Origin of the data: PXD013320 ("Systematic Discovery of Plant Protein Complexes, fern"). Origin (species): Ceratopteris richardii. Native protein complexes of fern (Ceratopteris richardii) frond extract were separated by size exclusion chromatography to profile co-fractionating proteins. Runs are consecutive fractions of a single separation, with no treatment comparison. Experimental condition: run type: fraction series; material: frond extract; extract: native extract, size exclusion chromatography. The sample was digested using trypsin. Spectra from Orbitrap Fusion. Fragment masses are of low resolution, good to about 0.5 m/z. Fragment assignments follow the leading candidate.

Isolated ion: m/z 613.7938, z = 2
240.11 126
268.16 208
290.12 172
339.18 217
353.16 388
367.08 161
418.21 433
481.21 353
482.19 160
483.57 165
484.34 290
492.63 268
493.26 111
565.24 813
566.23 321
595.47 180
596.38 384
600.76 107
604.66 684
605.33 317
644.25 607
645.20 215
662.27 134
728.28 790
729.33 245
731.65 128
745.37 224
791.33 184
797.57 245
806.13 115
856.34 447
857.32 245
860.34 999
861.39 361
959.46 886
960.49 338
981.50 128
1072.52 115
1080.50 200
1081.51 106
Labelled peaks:
| m/z | ion |
|---|---|
| 290.12 | y2 +DR |
| 418.21 | y3 +Q |
| 565.24 | y4 +F |
| 728.28 | y5 +Y |
| 856.34 | y6 +Q |
| 492.63 | y7(2+) +Q |
| 662.27 | b5 |
| 1080.50 | y8-NH3 |
| 353.16 | b3-H2O |
| 481.21 | b4-H2O |
| 644.25 | b5-H2O |
| 791.33 | b6-H2O |
| 604.66 | p-H2O(2+) |
| 566.23 | y4 isotope |
| 645.20 | b5-H2O isotope |
| 729.33 | y5 isotope |
| 857.32 | y6 isotope |
| 1081.51 | y8-NH3 isotope |
Rank 1: ELQQYFQDR
Estimated confidence: 99%
Calculated mass: 1225.5728 Da
Precursor mass error: +0.2 ppm
Explained intensity: 53%
Cleavages seen: 6 of 8
Precursor neutral mass: 1225.573 Da
Residues whose order the peaks leave open: E1-L2, D8-R9